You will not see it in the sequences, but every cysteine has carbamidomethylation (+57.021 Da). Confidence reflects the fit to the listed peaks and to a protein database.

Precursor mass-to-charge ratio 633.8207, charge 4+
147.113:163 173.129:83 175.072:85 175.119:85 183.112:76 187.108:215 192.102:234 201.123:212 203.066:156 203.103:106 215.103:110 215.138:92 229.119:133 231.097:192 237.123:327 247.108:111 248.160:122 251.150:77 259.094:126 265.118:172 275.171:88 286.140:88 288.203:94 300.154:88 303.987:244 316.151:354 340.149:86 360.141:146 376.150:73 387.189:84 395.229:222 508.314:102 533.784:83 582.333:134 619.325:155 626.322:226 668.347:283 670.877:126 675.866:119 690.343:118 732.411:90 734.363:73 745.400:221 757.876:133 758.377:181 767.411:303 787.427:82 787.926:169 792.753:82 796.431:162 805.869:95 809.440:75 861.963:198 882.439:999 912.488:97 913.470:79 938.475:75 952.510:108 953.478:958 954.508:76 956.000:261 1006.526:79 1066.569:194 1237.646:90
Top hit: YTEEVSTMQLIHQNIYGHLQK
Match probability: 0.99
Calculated mass: 2531.2479 Da
Bonds covered: 12 of 20
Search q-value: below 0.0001
Species: Bos taurus
Neutral mass: 2531.254 Da
Assignments:
147.113 163 y(1)
173.129 83 ?
175.072 85 ?
175.119 85 ?
183.112 76 ?
187.108 215 ?
192.102 234 ?
201.123 212 ?
203.066 156 ?
203.103 106 ?
215.103 110 ?
215.138 92 ?
229.119 133 ?
231.097 192 ?
237.123 327 a(2)
247.108 111 b(2)-H2O
248.160 122 ?
251.150 77 ?
259.094 126 ?
265.118 172 b(2)
275.171 88 y(2)
286.140 88 ?
288.203 94 ?
300.154 88 ?
303.987 244 ?
316.151 354 ?
340.149 86 ?
360.141 146 internal TEE
376.150 73 b(3)-H2O
387.189 84 ?
395.229 222 ?
508.314 102 ?
533.784 83 ?
582.333 134 y(5)
619.325 155 y(10)²⁺
626.322 226 ?
668.347 283 ?
670.877 126 ?
675.866 119 y(11)²⁺
690.343 118 ?
732.411 90 y(12)²⁺
734.363 73 ?
745.400 221 y(6)
757.876 133 ?
758.377 181 ?
767.411 303 ?
787.427 82 ?
787.926 169 y(13)-NH3²⁺
792.753 82 ?
796.431 162 y(13)²⁺
805.869 95 ?
809.440 75 ?
861.963 198 y(14)²⁺
882.439 999 ?
912.488 97 y(15)²⁺
913.470 79 ?
938.475 75 ?
952.510 108 ?
953.478 958 ?
954.508 76 ?
956.000 261 y(16)²⁺
1006.526 79 ?
1066.569 194 ?
1237.646 90 y(10)
Another precursor seems to contribute: SDLADVCLFTK (2+), giving b(2) 203.066, y(2) 248.160, b(3) 316.151, b(4) 387.189, y(3) 395.229, y(4) 508.314, y(5) 668.347, y(6) 767.411, y(7) 882.439, y(8) 953.478

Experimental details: The sample was sourced from Bos taurus. Holstein bull calves were fed a high or moderate plane of nutrition for the first 12 weeks of life. Testes parenchyma proteomes were compared to see how early life nutrition affects testicular development. Sample details: material: testes parenchyma. The digest was prepared with trypsin. The instrument was Q Exactive, and the fragmentation method was HCD.